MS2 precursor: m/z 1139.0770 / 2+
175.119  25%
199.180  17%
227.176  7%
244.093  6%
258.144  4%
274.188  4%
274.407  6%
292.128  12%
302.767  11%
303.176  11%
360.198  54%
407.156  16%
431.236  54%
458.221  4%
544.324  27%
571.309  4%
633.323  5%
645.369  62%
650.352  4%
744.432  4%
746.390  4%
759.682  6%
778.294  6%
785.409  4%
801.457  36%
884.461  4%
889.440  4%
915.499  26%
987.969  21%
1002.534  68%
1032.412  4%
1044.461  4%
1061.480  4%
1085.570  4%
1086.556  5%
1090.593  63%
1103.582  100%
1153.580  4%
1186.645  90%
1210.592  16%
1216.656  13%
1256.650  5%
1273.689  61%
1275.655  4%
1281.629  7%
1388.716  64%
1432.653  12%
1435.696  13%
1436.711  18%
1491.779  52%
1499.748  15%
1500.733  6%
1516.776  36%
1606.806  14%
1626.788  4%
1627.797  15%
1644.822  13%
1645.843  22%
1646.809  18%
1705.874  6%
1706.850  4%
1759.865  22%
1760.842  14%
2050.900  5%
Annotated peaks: 175.119 = y1; 303.176 = y2; 360.198 = y3; 431.236 = y4; 544.324 = y5; 645.369 = y6; 744.432 = y7; 801.457 = y8; 915.499 = y9; 1002.534 = y10; 1103.582 = y11; 1216.656 = y12; 1273.689 = y13; 1388.716 = y14; 1516.776 = y15; 1644.822 = y16; 1759.865 = y17; 227.176 = b2; 633.323 = b6; 889.440 = b8; 1061.480 = b10; 1085.570 = y11-H2O; 1086.556 = y11-NH3; 1256.650 = y13-NH3; 1499.748 = y15-NH3; 1627.797 = y16-NH3; 1044.461 = b10-NH3; 199.180 = a2; 244.093 = int. DQ; 258.144 = int. ISG; 292.128 = int. SGF; 407.156 = int. SGFD
Candidate: LISGFDQQDGLTSNGVTLAGQR
Reliability: very strong, 99%
Modifications: none
Elemental formula: C96H157N29O35
Calculated mass: 2276.1397 Da
Precursor mass error: -0.1 ppm
Intensity explained: 64%
Cleavages seen: 18 of 21
Source protein: Profilin (chic, P25843)
Protein positions: 46-67
Species: Drosophila melanogaster
Observed mass: 2276.139 Da

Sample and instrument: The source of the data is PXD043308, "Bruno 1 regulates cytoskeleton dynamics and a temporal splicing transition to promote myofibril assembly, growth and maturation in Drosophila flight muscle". The sample was sourced from Drosophila melanogaster. Proteolysis: trypsin. Instrument: Q Exactive HF (fragmentation by HCD).